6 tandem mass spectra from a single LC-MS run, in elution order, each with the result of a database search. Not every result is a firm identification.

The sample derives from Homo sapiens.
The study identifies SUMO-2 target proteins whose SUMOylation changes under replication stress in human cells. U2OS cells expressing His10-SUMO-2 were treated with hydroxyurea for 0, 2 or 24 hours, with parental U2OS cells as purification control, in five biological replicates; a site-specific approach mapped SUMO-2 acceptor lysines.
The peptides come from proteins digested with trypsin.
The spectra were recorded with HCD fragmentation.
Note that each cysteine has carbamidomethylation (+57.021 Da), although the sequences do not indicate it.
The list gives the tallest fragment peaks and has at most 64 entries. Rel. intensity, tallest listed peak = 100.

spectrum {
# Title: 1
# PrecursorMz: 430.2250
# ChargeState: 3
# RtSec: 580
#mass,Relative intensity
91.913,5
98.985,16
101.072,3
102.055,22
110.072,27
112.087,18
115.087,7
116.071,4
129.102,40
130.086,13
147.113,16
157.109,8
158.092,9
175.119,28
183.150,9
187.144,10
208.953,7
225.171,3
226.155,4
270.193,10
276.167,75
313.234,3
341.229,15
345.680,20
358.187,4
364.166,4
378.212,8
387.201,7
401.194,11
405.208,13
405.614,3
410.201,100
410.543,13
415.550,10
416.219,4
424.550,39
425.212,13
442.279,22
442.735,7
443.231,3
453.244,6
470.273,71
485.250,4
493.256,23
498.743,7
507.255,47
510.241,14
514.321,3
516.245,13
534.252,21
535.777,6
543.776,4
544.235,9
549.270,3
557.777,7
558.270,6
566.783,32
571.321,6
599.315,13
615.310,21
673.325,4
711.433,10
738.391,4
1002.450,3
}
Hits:
- RLAEEREETR: firm
Peak identities: 175.119 -> y1, 276.167 -> y2, 405.208 -> y3, 534.252 -> y4, 345.680 -> y5++, 410.201 -> y6++, 510.241 -> y8++, 566.783 -> y9++, 270.193 -> b2, 341.229 -> b3, 470.273 -> b4, 599.315 -> b5, 378.212 -> b6++, 442.735 -> b7++, 507.255 -> b8++, 557.777 -> b9++, 157.109 -> y1-H2O, 158.092 -> y1-NH3, 387.201 -> y3-H2O, 516.245 -> y4-H2O, 673.325 -> y5-NH3, 401.194 -> y6-H2O++, 1002.450 -> y8-NH3, 558.270 -> y9-NH3++, 453.244 -> b4-NH3, 738.391 -> b6-NH3, 498.743 -> b8-NH3++, 549.270 -> b9-NH3++, 313.234 -> a3, 442.279 -> a4, 571.321 -> a5, 424.550 -> p-NH3+++, 544.235 -> internal EERE, 102.055 -> immonium E, 112.087 -> immonium R-NH3

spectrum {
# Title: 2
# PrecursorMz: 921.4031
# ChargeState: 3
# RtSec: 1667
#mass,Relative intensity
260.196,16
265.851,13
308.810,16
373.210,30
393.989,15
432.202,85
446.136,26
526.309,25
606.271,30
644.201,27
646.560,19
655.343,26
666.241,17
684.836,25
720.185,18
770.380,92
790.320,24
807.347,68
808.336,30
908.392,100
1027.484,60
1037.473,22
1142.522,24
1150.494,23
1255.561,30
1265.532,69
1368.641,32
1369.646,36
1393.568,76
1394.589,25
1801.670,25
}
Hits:
- RQLQEDQEN(+0.98)NLQDNQTSNSSPCR: tentative
- RQLQEDQENNLQDNQTSNSSPCR picked at isotope +1: speculative
- RQLQEDQENNLQ(+0.98)DNQTSNSSPCR: speculative
Peak identities under the best match: 432.202 -> y3, 606.271 -> y5, 807.347 -> y7, 908.392 -> y8, 1150.494 -> y10, 1265.532 -> y11, 1393.568 -> y12, 526.309 -> b4, 655.343 -> b5, 770.380 -> b6, 1027.484 -> b8, 1142.522 -> b9, 1369.646 -> b11, 790.320 -> y7-NH3

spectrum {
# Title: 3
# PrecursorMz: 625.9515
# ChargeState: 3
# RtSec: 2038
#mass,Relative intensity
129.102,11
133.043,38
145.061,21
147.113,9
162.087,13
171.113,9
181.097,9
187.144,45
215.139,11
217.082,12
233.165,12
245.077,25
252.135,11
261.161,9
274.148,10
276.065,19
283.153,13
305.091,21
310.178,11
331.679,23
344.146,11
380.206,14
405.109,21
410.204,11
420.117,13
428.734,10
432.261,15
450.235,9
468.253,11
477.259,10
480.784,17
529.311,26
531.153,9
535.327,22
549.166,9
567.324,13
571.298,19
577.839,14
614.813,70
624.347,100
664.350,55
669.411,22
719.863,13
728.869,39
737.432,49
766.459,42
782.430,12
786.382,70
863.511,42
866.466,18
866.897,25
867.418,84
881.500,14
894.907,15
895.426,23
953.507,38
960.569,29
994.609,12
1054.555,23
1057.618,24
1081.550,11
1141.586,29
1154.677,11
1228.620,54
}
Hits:
- SGCDEVSSTSEIGTRYK: firm
Peak identities: 147.113 -> y1, 310.178 -> y2, 567.324 -> y4, 624.347 -> y5, 737.432 -> y6, 953.507 -> y8, 477.259 -> y8++, 1054.555 -> y9, 1141.586 -> y10, 571.298 -> y10++, 1228.620 -> y11, 614.813 -> y11++, 664.350 -> y12++, 728.869 -> y13++, 786.382 -> y14++, 894.907 -> y16++, 145.061 -> b2, 305.091 -> b3, 420.117 -> b4, 549.166 -> b5, 129.102 -> y1-H2O, 468.253 -> y8-H2O++, 719.863 -> y13-H2O++, 531.153 -> b5-H2O, 171.113 -> internal IG, 217.082 -> internal SE, 245.077 -> internal DE, 276.065 -> internal CD, 344.146 -> internal DEV, 405.109 -> internal CDE, 133.043 -> immonium C(cam)

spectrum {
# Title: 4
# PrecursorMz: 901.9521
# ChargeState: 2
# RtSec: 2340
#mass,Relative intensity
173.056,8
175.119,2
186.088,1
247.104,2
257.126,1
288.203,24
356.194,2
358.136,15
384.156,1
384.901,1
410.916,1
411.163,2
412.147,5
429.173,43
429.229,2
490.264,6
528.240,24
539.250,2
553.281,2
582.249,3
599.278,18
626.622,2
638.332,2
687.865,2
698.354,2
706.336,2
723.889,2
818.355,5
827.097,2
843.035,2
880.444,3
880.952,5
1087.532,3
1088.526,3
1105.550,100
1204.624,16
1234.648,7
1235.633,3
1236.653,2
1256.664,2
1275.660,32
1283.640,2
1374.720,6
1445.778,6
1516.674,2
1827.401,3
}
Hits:
- (+43.01)-EGQAVAVPSSKTDSDIR: firm
Peak identities: 175.119 -> y1, 288.203 -> y2, 490.264 -> y4, 706.336 -> y6, 1105.550 -> y10, 553.281 -> y10++, 1204.624 -> y11, 1275.660 -> y12, 638.332 -> y12++, 1374.720 -> y13, 687.865 -> y13++, 1445.778 -> y14, 173.056 -> b1, 358.136 -> b3, 429.173 -> b4, 528.240 -> b5, 599.278 -> b6, 698.354 -> b7, 1087.532 -> y10-H2O, 1088.526 -> y10-NH3, 411.163 -> b4-H2O, 412.147 -> b4-NH3, 582.249 -> b6-NH3, 186.088 -> internal GQ, 257.126 -> internal GQA, 356.194 -> internal GQAV

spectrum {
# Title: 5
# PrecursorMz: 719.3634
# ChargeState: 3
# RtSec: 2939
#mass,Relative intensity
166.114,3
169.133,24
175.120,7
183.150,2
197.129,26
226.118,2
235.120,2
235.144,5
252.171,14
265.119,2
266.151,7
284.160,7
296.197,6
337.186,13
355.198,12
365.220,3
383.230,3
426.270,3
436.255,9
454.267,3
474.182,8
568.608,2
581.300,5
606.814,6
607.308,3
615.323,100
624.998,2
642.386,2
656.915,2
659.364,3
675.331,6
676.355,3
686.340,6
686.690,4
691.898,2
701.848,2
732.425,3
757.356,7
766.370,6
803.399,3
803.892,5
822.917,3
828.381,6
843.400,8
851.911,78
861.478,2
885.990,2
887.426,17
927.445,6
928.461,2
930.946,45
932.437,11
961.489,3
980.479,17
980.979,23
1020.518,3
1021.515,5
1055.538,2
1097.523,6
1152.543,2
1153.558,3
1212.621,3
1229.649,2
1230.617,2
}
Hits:
- VPVSAPSSSDPWTGRELTNR: good
Peak identities: 175.120 -> y1, 1229.649 -> y10, 615.323 -> y10++, 851.911 -> y15++, 887.426 -> y16++, 930.946 -> y17++, 980.479 -> y18++, 686.340 -> y19+++, 197.129 -> b2, 296.197 -> b3, 383.230 -> b4, 454.267 -> b5, 927.445 -> b10, 1212.621 -> y10-NH3, 606.814 -> y10-NH3++, 843.400 -> y15-NH3++, 365.220 -> b4-H2O, 436.255 -> b5-H2O, 169.133 -> a2, 426.270 -> a5, 266.151 -> internal PVS-H2O, 284.160 -> internal PVS, 355.198 -> internal PVSA, 474.182 -> internal PSSSD, 980.979 -> y18++ 13C

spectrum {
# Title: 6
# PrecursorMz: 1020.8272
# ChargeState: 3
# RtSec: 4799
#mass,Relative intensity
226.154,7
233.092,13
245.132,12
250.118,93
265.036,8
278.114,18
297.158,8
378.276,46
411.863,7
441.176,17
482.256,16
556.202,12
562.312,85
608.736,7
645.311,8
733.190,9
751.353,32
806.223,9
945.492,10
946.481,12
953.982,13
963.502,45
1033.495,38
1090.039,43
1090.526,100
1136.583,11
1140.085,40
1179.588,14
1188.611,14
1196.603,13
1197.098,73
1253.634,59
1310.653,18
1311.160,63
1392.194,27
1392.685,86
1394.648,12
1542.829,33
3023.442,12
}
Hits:
- NYYDLNVLCNFLLENPDYPKREDR: good
Peak identities: 963.502 -> y7, 482.256 -> y7++, 645.311 -> y10++, 1033.495 -> y16++, 1090.039 -> y17++, 1196.603 -> y19++, 1310.653 -> y21++, 1392.194 -> y22++, 278.114 -> b2, 441.176 -> b3, 556.202 -> b4, 945.492 -> y7-H2O, 946.481 -> y7-NH3, 250.118 -> a2, 1392.685 -> y22++ 13C